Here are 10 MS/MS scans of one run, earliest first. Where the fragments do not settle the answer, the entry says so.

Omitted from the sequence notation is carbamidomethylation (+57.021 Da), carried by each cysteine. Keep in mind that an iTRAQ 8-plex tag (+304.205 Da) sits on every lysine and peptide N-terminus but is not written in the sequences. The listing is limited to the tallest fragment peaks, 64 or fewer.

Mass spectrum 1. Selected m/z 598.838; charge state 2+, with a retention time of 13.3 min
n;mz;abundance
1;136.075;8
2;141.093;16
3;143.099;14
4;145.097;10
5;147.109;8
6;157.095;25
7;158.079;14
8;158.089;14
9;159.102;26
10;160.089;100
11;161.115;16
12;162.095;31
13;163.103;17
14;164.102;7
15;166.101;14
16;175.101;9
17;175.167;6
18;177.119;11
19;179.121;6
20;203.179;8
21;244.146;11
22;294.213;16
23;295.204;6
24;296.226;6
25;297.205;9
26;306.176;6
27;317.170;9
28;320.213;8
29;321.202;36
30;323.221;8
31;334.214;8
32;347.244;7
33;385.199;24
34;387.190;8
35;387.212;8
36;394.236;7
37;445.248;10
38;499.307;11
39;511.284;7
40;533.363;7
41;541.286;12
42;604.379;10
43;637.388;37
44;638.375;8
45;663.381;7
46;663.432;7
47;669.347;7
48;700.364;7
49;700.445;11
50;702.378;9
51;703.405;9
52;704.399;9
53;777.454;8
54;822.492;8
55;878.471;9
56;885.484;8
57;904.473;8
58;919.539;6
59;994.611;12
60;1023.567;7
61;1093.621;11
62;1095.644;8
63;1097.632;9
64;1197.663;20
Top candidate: no reliable match

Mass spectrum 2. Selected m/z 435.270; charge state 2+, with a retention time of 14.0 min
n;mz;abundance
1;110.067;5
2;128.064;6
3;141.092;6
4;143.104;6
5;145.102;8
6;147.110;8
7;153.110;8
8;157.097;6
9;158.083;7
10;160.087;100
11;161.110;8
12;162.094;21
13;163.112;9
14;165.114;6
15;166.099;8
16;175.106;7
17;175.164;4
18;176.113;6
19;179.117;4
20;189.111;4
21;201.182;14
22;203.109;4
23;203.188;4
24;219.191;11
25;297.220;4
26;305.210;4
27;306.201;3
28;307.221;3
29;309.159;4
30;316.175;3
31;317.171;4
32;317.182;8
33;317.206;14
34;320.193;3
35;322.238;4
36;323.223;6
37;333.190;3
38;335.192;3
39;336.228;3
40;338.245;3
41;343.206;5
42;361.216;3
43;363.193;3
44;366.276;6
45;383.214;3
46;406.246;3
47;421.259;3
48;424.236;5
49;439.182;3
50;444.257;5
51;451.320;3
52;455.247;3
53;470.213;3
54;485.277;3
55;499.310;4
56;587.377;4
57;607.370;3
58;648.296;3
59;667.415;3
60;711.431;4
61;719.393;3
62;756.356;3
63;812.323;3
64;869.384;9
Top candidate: none found

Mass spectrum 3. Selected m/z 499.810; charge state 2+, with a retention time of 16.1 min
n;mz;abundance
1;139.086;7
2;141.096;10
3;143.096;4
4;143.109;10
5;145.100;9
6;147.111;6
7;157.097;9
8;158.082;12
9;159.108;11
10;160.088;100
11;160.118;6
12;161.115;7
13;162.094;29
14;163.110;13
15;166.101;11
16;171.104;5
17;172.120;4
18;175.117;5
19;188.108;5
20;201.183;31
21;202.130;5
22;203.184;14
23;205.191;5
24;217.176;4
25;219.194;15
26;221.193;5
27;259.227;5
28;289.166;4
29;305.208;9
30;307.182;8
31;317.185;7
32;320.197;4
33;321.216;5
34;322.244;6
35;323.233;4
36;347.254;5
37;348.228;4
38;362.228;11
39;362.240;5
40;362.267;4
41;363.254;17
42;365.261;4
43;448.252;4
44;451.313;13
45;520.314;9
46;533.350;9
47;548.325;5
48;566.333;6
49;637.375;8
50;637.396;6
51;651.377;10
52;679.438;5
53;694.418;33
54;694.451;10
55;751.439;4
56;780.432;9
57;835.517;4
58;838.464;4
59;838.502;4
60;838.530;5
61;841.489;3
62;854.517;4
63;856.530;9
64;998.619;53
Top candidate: unassigned

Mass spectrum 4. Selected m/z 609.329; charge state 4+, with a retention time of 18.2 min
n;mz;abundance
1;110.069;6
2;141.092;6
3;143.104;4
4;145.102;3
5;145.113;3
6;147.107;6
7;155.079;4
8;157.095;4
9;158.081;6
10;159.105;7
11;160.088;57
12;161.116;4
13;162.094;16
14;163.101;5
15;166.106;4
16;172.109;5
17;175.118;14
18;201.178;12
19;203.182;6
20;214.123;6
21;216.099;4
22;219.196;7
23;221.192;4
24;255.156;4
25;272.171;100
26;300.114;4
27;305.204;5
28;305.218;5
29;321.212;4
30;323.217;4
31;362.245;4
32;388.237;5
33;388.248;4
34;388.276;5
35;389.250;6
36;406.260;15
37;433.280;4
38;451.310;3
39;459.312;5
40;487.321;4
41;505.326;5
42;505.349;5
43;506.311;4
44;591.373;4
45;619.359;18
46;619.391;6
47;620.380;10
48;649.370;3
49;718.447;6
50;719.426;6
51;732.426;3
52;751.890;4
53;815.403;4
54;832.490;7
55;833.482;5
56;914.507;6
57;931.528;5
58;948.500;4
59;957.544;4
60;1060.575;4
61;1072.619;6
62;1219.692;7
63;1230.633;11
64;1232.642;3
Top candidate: TVNVNTPGQSEKPSDPR
Probability correct: 0.85
Other possibilities: something unlisted 0.15
Modified residues: only the fixed ones | Monoisotopic mass: 2433.3073 Da | Explained intensity: 30% | Residues whose order the peaks leave open: N3-V4, T6-D15
Annotated peaks: 272.17: y2; 406.26: b1; 175.12: y1; 832.49: b5; 718.45: b4; 505.33: b2; 591.37: a3; 487.32: b2-H2O

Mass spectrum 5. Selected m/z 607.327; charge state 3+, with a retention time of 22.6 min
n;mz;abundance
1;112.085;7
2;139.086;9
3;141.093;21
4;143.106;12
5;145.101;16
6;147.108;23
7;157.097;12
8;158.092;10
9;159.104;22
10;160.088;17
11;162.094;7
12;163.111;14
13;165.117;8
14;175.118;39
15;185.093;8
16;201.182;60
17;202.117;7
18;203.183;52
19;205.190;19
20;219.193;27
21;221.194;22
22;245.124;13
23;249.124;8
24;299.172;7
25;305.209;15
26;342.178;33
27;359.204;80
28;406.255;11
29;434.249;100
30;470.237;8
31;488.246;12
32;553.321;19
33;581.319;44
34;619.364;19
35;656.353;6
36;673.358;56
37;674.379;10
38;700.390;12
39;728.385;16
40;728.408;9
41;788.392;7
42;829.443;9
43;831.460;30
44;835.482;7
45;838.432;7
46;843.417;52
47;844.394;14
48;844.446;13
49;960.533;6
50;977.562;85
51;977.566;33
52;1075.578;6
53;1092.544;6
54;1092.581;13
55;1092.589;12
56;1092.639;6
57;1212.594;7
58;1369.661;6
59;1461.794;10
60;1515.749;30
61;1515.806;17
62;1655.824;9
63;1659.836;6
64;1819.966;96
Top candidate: no confident match

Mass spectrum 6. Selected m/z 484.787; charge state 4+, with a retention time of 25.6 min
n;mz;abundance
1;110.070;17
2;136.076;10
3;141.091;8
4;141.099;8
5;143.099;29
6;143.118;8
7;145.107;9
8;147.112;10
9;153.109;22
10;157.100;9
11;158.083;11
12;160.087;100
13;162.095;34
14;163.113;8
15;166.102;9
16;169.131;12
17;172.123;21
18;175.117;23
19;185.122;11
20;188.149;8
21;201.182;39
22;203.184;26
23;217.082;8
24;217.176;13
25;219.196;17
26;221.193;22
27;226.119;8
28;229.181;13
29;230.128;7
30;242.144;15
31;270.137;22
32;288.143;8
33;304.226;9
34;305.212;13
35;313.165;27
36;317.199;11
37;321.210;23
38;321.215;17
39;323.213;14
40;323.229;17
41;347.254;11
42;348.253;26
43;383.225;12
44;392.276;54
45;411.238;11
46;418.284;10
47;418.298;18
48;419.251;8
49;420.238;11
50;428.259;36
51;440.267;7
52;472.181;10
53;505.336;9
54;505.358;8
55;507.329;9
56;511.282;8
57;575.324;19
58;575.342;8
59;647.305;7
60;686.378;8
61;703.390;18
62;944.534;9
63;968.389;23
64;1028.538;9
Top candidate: unassigned

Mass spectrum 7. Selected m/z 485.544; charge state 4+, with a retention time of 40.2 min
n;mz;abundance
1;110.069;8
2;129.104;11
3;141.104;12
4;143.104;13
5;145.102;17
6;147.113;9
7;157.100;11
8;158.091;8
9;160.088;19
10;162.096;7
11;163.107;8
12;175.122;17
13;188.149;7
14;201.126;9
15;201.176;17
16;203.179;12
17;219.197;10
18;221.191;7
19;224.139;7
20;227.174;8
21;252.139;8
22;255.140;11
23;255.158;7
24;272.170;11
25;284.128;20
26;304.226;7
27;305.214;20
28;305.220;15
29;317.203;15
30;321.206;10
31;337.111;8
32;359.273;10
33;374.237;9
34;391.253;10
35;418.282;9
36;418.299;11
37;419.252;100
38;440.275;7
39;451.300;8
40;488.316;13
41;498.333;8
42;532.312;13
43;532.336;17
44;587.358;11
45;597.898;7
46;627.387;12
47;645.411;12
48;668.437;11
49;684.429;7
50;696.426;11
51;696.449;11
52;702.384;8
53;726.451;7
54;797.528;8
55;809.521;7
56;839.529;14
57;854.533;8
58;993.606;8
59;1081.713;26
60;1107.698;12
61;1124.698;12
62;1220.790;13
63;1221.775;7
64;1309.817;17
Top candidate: no reliable match

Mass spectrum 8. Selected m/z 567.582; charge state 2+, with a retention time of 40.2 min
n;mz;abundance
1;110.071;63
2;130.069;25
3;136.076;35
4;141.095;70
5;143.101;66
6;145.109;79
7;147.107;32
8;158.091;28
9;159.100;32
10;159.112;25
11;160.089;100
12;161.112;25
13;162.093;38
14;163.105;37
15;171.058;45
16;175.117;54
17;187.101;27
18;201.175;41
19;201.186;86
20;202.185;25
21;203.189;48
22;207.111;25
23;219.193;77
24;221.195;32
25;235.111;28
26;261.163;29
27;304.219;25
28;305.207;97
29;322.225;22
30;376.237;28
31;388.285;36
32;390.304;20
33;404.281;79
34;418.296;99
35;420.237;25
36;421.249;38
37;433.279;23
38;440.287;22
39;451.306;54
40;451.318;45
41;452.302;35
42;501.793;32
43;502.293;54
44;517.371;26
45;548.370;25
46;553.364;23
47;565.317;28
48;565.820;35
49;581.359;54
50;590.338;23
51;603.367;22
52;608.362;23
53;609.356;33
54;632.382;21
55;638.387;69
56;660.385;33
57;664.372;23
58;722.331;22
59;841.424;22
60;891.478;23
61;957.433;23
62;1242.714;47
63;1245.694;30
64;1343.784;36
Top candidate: no reliable match

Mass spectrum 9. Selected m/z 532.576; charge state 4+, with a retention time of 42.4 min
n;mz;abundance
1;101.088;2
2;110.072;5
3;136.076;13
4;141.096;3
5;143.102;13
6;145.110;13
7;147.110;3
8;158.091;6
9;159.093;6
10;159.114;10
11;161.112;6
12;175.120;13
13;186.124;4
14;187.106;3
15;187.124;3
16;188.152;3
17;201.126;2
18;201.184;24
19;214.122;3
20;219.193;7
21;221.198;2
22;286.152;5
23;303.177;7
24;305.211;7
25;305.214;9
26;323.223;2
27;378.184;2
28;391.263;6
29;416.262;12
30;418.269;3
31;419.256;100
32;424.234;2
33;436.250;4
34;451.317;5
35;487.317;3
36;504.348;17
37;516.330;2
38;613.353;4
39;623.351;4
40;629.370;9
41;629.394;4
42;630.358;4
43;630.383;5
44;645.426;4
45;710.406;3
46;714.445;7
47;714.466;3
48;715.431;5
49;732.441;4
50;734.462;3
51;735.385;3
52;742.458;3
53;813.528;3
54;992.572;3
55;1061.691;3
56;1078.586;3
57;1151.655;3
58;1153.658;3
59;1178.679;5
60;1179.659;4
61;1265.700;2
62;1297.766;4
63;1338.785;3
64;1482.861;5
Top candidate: unassigned

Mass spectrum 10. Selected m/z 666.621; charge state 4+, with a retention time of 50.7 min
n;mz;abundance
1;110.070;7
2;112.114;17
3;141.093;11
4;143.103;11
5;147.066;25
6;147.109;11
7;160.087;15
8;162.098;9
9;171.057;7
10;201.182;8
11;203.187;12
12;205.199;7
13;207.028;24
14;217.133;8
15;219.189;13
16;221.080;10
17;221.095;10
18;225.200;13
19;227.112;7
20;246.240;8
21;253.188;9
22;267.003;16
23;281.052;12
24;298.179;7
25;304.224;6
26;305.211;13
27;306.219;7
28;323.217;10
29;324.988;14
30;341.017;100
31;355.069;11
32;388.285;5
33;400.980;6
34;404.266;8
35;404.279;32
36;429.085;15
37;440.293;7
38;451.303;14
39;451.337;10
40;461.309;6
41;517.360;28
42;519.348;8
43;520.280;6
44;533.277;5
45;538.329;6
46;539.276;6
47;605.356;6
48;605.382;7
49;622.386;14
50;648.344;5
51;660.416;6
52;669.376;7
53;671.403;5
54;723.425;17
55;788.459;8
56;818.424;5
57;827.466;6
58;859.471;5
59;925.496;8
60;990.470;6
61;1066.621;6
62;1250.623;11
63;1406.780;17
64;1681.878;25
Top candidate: VLPFFERPDFQLFTGNK
Probability correct: 0.75
Other possibilities: something unlisted 0.25
Annotated peaks: 404.28: b1; 517.36: b2; 723.43: y4; 622.39: y3; 305.21: whole tag; 605.36: y3-NH3

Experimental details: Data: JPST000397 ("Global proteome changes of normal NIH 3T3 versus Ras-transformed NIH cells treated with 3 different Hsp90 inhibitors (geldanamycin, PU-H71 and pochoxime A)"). Derived from Mus musculus. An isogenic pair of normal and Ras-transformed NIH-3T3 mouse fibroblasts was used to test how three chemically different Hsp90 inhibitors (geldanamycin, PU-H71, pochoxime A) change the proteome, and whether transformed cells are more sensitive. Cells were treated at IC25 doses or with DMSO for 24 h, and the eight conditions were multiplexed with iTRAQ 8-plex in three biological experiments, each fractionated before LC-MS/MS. Experimental condition: material: cultured fibroblast cells; time: 24 h treatment; medium: DMEM with 10% fetal bovine serum; mixed in run: normal NIH-3T3 and Ras-transformed NIH-3T3 cells treated with vehicle (DMSO), geldanamycin, PU-H71 or pochoxime A. Digestion of the proteins employed trypsin. Spectra were acquired on TripleTOF 5600.